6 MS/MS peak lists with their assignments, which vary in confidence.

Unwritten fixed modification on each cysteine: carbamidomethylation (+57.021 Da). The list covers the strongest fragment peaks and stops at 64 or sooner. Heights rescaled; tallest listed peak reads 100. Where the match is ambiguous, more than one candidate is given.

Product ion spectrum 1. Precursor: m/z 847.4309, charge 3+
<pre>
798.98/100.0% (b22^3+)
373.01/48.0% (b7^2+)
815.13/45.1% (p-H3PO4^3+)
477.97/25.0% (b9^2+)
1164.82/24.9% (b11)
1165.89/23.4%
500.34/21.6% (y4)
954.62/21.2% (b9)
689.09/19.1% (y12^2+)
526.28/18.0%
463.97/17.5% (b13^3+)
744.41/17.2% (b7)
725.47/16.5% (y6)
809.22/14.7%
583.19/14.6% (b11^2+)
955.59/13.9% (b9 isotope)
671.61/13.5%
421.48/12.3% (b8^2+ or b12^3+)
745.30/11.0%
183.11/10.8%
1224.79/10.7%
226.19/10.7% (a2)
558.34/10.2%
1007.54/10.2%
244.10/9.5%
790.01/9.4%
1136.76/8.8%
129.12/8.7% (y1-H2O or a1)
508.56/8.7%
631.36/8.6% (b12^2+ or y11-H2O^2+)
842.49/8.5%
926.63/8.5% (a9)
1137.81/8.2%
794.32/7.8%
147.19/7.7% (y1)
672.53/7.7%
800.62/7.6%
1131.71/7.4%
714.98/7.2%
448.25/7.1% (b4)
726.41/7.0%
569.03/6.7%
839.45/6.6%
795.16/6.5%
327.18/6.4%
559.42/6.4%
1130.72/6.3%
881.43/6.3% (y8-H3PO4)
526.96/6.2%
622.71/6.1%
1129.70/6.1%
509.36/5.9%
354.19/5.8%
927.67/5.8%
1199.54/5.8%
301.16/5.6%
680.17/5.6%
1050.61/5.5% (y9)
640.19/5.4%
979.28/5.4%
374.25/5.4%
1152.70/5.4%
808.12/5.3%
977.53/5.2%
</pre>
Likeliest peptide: RPGHPAQPLPLPQTASS(ph)PQPQQK
Reliability: 0.80
Also possible: RPGHPAQPLPLPQTAS(ph)SPQPQQK, 0.15
Species: Homo sapiens

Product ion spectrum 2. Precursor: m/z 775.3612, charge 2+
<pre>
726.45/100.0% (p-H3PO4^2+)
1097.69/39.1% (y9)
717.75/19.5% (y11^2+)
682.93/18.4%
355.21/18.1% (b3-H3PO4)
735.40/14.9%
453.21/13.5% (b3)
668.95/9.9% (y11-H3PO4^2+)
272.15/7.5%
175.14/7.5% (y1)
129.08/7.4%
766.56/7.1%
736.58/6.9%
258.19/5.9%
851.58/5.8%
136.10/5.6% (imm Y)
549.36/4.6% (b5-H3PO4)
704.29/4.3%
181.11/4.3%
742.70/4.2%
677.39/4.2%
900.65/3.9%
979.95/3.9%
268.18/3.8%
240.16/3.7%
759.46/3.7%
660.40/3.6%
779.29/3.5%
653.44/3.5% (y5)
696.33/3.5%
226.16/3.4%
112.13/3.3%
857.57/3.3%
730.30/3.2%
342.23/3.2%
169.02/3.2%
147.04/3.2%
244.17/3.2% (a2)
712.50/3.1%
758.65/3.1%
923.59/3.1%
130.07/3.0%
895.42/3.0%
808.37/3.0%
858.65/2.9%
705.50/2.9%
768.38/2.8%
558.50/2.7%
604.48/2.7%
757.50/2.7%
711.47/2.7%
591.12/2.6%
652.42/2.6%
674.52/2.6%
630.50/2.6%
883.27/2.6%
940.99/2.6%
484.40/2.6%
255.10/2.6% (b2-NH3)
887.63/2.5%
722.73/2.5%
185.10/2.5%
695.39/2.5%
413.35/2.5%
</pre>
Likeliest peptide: DRT(ph)PPHLLYSDR
Reliability: 0.98
Also possible: none close
Calculated mass: 1548.7086 Da
Error: -0.5 ppm
Share of listed intensity explained: 52%
Species: Homo sapiens
Stretches of unproven order: R2-T3, P4-L7, L8-D11

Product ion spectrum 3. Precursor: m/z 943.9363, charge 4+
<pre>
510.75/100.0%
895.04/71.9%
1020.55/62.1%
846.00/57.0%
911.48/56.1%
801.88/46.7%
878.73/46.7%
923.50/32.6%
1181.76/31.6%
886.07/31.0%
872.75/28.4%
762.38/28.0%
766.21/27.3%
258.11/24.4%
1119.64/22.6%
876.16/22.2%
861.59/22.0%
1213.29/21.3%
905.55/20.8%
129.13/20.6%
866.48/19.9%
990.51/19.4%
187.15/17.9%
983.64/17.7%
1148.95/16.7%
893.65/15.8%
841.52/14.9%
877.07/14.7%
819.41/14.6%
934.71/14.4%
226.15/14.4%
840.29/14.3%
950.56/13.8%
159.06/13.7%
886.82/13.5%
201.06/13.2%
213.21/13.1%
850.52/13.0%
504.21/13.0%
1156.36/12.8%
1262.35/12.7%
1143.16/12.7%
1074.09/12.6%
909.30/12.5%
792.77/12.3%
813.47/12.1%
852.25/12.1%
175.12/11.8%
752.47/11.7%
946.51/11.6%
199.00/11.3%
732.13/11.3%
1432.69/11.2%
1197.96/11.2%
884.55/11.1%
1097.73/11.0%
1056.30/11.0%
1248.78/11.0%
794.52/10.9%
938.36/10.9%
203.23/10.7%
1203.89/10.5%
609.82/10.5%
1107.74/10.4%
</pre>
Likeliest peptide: no confident match

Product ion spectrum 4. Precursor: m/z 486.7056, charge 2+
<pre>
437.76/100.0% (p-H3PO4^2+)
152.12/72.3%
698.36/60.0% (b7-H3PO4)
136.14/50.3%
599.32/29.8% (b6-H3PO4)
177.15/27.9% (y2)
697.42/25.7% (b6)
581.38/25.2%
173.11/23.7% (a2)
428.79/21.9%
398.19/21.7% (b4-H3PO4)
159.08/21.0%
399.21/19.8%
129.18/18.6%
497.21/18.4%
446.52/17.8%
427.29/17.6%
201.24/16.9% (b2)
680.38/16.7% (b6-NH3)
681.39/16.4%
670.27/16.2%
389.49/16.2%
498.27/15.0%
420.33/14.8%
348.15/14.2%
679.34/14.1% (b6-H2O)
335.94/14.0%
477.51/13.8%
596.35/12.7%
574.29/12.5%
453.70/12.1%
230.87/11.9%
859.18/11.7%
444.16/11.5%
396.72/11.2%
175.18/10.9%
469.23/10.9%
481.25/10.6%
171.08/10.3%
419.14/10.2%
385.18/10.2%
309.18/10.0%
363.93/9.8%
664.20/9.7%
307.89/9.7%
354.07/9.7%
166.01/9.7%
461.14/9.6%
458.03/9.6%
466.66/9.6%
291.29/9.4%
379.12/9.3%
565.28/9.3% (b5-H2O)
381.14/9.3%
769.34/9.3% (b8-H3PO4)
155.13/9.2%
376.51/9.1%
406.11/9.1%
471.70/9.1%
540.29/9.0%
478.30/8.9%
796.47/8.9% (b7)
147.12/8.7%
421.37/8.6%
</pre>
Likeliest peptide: SLS(ph)QSNVAS
Reliability: 0.55
Also possible: SLSQS(ph)NVAS, 0.30; S(ph)LSQSNVAS, 0.10
Species: Homo sapiens

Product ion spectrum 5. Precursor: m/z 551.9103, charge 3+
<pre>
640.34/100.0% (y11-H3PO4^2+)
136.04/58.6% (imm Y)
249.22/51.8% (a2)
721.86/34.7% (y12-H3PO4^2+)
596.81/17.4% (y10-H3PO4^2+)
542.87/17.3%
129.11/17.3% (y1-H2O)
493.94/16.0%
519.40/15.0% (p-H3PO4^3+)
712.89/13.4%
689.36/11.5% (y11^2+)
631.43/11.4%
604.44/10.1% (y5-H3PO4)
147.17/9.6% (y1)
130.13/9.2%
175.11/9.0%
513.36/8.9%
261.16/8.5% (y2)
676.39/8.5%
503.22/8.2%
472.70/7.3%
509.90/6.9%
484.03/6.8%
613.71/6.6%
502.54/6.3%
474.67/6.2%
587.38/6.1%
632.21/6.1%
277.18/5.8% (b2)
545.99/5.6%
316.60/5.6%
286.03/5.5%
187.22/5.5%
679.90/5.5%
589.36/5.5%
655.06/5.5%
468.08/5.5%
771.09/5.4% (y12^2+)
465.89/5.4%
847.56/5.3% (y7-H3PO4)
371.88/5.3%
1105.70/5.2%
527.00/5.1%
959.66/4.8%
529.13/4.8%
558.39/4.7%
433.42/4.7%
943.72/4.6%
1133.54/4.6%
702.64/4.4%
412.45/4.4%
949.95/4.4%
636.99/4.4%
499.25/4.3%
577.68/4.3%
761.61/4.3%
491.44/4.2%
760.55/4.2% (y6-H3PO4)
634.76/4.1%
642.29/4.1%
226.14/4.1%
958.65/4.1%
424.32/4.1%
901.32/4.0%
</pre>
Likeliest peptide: LYSSEESRPYT(ph)NK
Reliability: 0.90
Also possible: LYSSEES(ph)RPYTNK, 0.05
Calculated mass: 1652.7083 Da
Error: +0.4 ppm
Share of listed intensity explained: 54%
Species: Homo sapiens
Stretches of unproven order: S3-T11

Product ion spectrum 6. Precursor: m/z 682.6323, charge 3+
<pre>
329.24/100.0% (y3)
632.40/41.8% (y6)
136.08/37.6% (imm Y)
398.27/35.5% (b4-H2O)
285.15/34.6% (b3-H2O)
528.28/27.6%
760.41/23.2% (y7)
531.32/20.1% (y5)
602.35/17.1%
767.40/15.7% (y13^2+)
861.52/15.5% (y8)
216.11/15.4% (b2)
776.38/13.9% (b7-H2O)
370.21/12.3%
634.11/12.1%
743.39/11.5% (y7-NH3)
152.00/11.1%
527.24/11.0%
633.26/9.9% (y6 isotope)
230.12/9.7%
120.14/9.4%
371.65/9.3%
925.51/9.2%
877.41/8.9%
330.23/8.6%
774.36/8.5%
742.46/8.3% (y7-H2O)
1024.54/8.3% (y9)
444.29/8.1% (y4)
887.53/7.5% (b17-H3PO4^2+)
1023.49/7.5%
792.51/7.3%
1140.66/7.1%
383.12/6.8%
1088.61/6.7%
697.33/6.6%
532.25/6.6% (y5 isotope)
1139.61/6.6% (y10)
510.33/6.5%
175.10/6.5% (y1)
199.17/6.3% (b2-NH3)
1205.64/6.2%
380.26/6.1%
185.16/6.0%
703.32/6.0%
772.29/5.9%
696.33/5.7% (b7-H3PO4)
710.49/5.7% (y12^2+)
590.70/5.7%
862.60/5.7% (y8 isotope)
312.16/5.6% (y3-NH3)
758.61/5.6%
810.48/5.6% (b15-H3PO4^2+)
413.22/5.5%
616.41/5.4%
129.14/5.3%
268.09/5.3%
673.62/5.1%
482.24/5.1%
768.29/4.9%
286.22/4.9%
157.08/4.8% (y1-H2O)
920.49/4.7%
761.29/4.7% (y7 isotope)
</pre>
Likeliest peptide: SQSLPNS(ph)LDYTQTSDPGR
Reliability: 0.75
Also possible: SQS(ph)LPNSLDYTQTSDPGR, 0.20
Species: Homo sapiens

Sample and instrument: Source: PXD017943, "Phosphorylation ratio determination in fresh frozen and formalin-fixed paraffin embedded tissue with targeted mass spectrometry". Sample from Homo sapiens. Instrument: Orbitrap Fusion Lumos. Fragment m/z values are accurate only to about 0.5.